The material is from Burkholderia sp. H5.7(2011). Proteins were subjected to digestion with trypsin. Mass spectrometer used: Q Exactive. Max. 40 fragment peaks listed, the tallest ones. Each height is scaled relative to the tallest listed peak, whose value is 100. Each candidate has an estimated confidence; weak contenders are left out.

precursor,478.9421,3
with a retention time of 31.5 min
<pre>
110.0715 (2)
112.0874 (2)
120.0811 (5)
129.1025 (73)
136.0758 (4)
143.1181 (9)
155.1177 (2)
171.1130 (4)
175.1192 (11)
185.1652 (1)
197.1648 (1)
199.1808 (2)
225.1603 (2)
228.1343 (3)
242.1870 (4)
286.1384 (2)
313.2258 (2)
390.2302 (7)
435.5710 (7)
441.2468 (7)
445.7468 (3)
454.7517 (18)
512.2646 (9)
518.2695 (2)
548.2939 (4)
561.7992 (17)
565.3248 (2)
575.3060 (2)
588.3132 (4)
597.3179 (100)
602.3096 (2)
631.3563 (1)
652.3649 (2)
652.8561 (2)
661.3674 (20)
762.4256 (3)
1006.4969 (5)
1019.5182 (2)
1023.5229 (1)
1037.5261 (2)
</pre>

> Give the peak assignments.
y1 +R 175.1192 | y4 +SFR 565.3248 | y6^2+ +TL 390.2302 | y7^2+ +E 454.7517 | y8 +D 1023.5229 | y8^2+ 512.2646 | y9^2+ +V 561.7992 | y10^2+ +A 597.3179 | y11^2+ +K 661.3674 | y11^3+ 441.2468 | b2 +LK 242.1870 | b3 +A 313.2258 | y4-NH3 548.2939 | y6-NH3 762.4256 | y7-H2O^2+ 445.7468 | y8-NH3 1006.4969 | y10-H2O^2+ 588.3132 | y11-H2O^2+ 652.3649 | y11-NH3^2+ 652.8561 | b2-NH3 225.1603 | int(AV-CO) 143.1181 | int(AV) 171.1130 | int(AVD) 286.1384 | R-NH3 immonium 112.0874 | F immonium 120.0811

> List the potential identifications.
LKAVDETLSFRR (99%)